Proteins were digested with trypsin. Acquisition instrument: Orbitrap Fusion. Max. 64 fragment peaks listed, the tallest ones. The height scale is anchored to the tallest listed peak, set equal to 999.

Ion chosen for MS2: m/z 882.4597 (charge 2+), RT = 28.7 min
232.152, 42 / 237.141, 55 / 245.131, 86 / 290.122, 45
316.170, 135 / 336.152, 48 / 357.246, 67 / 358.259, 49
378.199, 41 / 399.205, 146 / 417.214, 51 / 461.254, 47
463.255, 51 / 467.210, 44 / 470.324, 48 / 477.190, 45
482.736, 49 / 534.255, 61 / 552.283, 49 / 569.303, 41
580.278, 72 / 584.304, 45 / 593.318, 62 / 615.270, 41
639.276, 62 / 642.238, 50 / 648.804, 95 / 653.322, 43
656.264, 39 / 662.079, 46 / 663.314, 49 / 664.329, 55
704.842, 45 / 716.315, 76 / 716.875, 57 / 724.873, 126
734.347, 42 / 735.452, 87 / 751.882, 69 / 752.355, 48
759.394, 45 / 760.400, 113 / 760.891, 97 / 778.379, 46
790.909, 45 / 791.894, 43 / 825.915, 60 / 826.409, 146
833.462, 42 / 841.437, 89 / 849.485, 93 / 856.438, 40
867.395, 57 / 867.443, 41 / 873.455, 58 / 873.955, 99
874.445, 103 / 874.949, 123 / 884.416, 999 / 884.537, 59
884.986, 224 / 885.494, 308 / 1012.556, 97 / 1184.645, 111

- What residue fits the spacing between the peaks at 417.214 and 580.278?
  Gap: 163.064 | Match: tyrosine (Y) | Residue mass: 163.063

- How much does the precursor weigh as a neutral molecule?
  1762.905 Da = 2 × (m/z − 1.00728).

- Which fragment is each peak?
  399.21  b4-18
316.17  b3
724.87  y13(2+)
760.40  y14(2+)
1184.65  y11
873.96  precursor-17(2+)
760.89  b14(2+)
1012.56  y9
849.49  y8
735.45  y7
245.13  b2
580.28  b5
751.88  b14-18(2+)
357.25  y3
639.28  b12-17(2+)
825.92  y15(2+)
873.46  precursor-18(2+)
417.21  b4
552.28  a5
663.31  b6-18
336.15  int. ATY
752.36  b7
584.30  y11-17(2+)
734.35  b7-18

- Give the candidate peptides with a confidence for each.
  - IMATYTAYNGHAILPK (99%)

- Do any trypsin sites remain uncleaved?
  No.